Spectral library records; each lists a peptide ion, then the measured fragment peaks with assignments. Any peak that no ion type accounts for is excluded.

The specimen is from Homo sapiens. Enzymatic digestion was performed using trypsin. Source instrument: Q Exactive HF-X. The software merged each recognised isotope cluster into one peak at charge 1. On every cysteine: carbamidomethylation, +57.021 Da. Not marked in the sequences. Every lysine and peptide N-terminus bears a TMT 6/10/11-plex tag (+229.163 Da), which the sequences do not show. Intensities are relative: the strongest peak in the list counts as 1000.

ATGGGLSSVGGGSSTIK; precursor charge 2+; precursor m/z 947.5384
230.170 / 86 [cleaved tag]
273.211 / 19 [a1]
301.208 / 37 [b1]
376.276 / 139 [y1]
402.257 / 39 [b2]
459.279 / 15 [b3]
489.361 / 31 [y2]
516.299 / 30 [b4]
573.323 / 49 [b5]
590.411 / 30 [y3]
658.410 / 27 [a6]
677.442 / 31 [y4]
686.407 / 55 [b6]
764.477 / 16 [y5]
773.437 / 53 [b7]
821.496 / 17 [y6]
832.476 / 12 [a8]
842.457 / 28 [b8-H2O]
860.470 / 65 [b8]
878.516 / 28 [y7]
931.543 / 15 [a9]
935.540 / 115 [y8]
941.528 / 16 [b9-H2O]
959.538 / 45 [b9]
1016.561 / 24 [b10]
1034.607 / 34 [y9]
1073.583 / 17 [b11]
1121.639 / 28 [y10]
1130.601 / 11 [b12]
1208.671 / 50 [y11]
1217.636 / 12 [b13]
1387.708 / 11 [b15-H2O]
1405.712 / 25 [b15]
1435.794 / 18 [y14]
1492.817 / 27 [y15]
1518.801 / 24 [b16]
1593.869 / 34 [y16]
1894.070 / 1000 [precursor]
Confidence in the match: high

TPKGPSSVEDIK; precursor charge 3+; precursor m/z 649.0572
102.055 / 88 [imm(E)]
230.170 / 1000 [cleaved tag]
303.222 / 172 [a1]
331.218 / 337 [b1]
376.275 / 680 [y1]
489.359 / 402 [y2]
604.387 / 106 [y3]
733.429 / 119 [y4]
842.549 / 90 [b4]
1026.631 / 76 [b6]
1085.671 / 92 [a7]
1113.667 / 131 [b7]
1160.636 / 103 [y9]
1341.778 / 104 [b9]
1456.807 / 633 [b10]
1614.946 / 652 [y11]
Confidence in the match: high